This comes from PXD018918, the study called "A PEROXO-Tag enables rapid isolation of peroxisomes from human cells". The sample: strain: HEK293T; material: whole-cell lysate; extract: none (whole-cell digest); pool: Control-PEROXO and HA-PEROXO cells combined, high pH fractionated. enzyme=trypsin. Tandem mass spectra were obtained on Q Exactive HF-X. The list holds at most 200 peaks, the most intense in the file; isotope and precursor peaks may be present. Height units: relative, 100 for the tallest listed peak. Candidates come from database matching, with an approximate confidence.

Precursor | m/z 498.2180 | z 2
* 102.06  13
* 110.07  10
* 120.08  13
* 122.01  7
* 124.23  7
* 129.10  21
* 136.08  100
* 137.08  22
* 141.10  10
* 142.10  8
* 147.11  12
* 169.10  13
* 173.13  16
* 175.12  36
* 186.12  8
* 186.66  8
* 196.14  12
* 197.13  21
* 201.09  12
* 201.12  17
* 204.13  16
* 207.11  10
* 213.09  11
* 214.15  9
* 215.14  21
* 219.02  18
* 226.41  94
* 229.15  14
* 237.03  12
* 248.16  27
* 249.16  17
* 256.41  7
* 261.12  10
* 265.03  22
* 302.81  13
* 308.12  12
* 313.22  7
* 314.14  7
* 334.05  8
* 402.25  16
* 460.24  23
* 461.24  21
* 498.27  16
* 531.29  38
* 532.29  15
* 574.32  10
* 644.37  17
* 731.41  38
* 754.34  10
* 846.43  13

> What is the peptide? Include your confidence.
C(mmts)DSLENLR
Posterior probability: 0.99

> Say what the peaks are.
Imm-E at 102.06, a1 at 122.01, y1 at 175.12, a2 at 237.03, b2 at 265.03, b3-H2O at 334.05, y3 at 402.25, y4 at 531.29, y4 13C at 532.29, y5 at 644.37, y6 at 731.41, y7 at 846.43